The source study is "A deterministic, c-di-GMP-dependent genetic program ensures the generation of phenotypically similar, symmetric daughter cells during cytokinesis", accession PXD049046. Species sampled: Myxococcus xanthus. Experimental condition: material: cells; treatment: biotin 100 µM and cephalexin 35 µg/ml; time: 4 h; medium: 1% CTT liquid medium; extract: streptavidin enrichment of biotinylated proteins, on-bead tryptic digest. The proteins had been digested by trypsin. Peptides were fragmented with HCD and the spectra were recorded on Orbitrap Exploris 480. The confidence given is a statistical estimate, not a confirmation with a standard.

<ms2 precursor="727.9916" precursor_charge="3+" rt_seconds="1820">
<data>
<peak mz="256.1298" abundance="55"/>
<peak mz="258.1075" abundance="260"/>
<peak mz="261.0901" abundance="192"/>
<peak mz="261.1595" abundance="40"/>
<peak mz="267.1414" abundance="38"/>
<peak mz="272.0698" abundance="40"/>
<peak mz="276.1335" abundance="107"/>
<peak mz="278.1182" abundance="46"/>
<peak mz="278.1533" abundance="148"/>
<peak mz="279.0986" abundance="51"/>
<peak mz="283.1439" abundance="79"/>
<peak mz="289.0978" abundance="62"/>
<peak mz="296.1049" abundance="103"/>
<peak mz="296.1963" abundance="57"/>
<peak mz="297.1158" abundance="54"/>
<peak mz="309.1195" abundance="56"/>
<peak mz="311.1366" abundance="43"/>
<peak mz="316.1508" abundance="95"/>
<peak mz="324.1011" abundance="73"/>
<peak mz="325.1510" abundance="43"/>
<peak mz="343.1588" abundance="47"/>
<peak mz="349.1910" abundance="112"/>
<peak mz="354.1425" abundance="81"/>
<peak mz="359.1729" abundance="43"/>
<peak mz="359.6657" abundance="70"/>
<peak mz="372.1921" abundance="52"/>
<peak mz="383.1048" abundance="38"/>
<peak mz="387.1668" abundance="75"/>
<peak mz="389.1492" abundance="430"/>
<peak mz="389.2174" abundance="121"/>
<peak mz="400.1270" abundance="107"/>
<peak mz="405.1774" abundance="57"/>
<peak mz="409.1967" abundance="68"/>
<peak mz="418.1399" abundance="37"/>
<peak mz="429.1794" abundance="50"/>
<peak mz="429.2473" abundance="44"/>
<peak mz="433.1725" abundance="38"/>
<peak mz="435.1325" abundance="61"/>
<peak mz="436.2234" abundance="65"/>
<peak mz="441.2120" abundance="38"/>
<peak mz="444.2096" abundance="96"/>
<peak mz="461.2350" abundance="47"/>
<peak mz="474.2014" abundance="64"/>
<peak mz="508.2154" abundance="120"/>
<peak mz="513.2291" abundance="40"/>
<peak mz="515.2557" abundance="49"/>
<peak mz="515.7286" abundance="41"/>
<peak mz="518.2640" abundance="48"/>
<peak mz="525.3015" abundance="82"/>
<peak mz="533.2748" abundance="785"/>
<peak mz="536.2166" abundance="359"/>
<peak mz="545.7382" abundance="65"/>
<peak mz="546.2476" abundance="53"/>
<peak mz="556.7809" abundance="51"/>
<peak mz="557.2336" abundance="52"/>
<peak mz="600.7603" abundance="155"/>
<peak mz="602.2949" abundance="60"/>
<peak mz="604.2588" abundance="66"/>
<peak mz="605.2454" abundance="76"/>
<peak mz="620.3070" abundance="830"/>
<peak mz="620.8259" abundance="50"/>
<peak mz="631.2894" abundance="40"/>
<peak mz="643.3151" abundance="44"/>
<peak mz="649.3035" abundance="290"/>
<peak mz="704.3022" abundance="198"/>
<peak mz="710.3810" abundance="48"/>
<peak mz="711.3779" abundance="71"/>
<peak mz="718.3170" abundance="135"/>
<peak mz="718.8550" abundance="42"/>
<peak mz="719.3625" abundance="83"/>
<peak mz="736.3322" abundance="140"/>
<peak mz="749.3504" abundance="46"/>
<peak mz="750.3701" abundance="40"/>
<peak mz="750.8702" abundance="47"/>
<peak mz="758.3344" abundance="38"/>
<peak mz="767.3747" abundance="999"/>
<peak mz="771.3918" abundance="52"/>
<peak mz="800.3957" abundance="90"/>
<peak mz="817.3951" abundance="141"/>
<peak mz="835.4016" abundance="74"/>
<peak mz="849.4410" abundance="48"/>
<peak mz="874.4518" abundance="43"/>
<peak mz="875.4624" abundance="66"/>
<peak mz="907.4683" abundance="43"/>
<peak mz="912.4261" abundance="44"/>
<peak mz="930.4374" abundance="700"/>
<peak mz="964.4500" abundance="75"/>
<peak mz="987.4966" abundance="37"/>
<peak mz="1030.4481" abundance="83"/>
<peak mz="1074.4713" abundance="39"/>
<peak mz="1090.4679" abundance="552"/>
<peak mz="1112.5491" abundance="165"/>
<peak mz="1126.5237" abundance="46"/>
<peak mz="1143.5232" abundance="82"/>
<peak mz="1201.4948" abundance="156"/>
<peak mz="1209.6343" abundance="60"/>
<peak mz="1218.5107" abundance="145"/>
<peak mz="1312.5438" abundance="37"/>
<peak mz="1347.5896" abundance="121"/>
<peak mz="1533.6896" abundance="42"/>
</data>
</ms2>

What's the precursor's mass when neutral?
From (m/z − 1.00728) × 3 we get 2180.953 Da.

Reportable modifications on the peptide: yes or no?
Yes. Present: carbamidomethylation on C10.

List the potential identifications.
MEQFISVEQC[+57.0215]YFSPSAMK
Confidence: 0.99

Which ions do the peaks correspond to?
- 767.3747: y7+
- 620.3070: y6+
- 533.2748: y5+
- 930.4374: y8+
- 1090.4679: y9+
- 389.1492: b3+
- 536.2166: b4+
- 649.3035: b5+
- 258.1075: internal EQ
- 261.0901: b2+
- 1201.4948: y10-NH3+
- 600.7603: y10-H2O++
- 278.1533: y2+
- 817.3951: b7-H2O+
- 736.3322: b6+
- 718.3170: b6-H2O+
- 389.2174: internal QFI
- 349.1910: y3+
- 276.1335: internal QF
- 400.1270: internal EQC[+57.0215]-H2O
- 296.1049: internal C[+57.0215]Y-CO
- 444.2096: internal SVEQ
- 316.1508: internal SVE
- 283.1439: internal YF-CO
- 387.1668: internal PSAM
- 964.4500: b8+
- 835.4016: b7+
- 324.1011: internal C[+57.0215]Y
- 545.7382: y9++
- 436.2234: y4+
- 289.0978: internal QC[+57.0215]
- 602.2949: y6-H2O+
- 405.1774: internal EQF
- 256.1298: internal PSA
- 518.2640: internal EQFI
- 343.1588: internal SPSA
- 912.4261: y8-H2O+
- 311.1366: internal YF
- 631.2894: b5-H2O+
- 261.1595: internal FI
- 267.1414: y5++
- 758.3344: y13-H2O++
- 418.1399: internal EQC[+57.0215]

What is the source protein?
glutathione transferase (BHS09_07045, A0AAE6KR55), residues 93 to 110.

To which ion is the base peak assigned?
The peak at m/z 767.3747 is the ion y7+, which here means the last 7 residues (FSPSAMK), charge 1+.